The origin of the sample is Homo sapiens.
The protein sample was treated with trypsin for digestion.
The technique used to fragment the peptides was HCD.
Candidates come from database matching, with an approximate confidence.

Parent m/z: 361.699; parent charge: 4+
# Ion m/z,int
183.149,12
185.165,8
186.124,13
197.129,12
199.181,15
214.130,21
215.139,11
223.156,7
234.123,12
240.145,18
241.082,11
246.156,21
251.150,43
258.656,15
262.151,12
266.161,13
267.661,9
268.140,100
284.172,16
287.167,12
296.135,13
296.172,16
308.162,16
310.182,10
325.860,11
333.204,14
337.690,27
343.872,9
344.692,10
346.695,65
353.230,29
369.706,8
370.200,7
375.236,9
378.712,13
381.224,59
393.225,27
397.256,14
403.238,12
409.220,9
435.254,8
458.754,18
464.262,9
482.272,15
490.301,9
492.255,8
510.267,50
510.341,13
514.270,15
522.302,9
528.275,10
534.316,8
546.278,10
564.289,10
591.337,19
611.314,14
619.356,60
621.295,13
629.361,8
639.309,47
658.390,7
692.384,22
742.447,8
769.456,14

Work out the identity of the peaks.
{"284.17": "y2", "397.26": "y3", "534.32": "y4", "267.66": "y4^2", "591.34": "y5", "296.17": "y5^2", "692.38": "y6", "346.70": "y6^2", "403.24": "y7^2", "268.14": "b2", "381.22": "b3", "510.27": "b4", "639.31": "b5", "266.16": "y2-H2O", "337.69": "y6-H2O^2", "458.75": "y8-H2O^2", "492.26": "b4-H2O", "621.30": "b5-H2O", "240.15": "a2", "353.23": "a3", "482.27": "a4", "611.31": "a5", "197.13": "int IT-H2O", "215.14": "int IT", "223.16": "int HL-CO", "251.15": "int HL", "296.14": "int TGH", "409.22": "int ITGH", "528.28": "int RLEE"}

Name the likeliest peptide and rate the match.
(pyro)-QRLEEITGHLHK [99%]

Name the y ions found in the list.
y2, y3, y4, y5, y6 and y7.

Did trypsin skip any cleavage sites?
1, after R2.

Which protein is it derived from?
Methylenetetrahydrofolate reductase (NADPH) (MTHFR, P42898), residues 133 to 144.

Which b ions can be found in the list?
b2, b3, b4 and b5.